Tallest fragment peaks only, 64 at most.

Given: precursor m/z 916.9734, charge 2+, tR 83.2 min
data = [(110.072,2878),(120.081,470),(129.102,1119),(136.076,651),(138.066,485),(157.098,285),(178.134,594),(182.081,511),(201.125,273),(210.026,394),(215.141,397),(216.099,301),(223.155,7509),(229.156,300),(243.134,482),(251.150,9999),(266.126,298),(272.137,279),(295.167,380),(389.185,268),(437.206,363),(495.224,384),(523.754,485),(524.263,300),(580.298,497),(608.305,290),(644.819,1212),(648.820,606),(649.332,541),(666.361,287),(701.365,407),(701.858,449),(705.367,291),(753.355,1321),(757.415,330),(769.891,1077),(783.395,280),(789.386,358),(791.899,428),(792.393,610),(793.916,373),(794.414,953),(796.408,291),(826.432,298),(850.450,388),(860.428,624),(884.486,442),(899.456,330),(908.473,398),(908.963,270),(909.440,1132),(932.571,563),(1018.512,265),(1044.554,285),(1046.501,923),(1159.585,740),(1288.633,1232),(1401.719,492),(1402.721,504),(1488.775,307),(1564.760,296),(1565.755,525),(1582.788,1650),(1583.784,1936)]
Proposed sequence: HLPGVGQNLQDHLEIY
Reliability: strong
Runners-up: -
Molecular formula: C82H125N23O25; Monoisotopic mass: 1831.9217 Da; Error: +5.8 ppm; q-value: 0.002; Species: Homo sapiens; Measured neutral mass: 1831.932 Da; Cleavage: one end was not made by the enzyme; Order not fixed by the main ion series: H1-L2, P3-Q10
Identified fragments: y1 = 182.08, y2 = 295.17, y6 = 789.39, y14 = 1582.79, y14++ = 791.90, b2 = 251.15, b10 = 1044.55, b11 = 1159.59, b11++ = 580.30, b12++ = 648.82, b13++ = 705.37, b14++ = 769.89, b15++ = 826.43, y14-H2O = 1564.76, y14-NH3 = 1565.76, a2 = 223.16, GV-CO internal = 129.10, GV internal = 157.10, LE-CO internal = 215.14, LE internal = 243.13, DHLE internal = 495.22, imm(H) = 110.07, imm(Y) = 136.08, y14 iso1 = 1583.78

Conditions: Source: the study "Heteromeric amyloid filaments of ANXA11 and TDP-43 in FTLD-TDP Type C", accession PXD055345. Species: Homo sapiens. The sample: material: prefrontal cortex, sarkosyl-insoluble filament extract; clinical group: FTLD-TDP type C; extract: sarkosyl-insoluble, chymotrypsin digest; fraction: 3. Digestion of the proteins employed chymotrypsin. Instrument: Q Exactive Plus (fragmentation by HCD).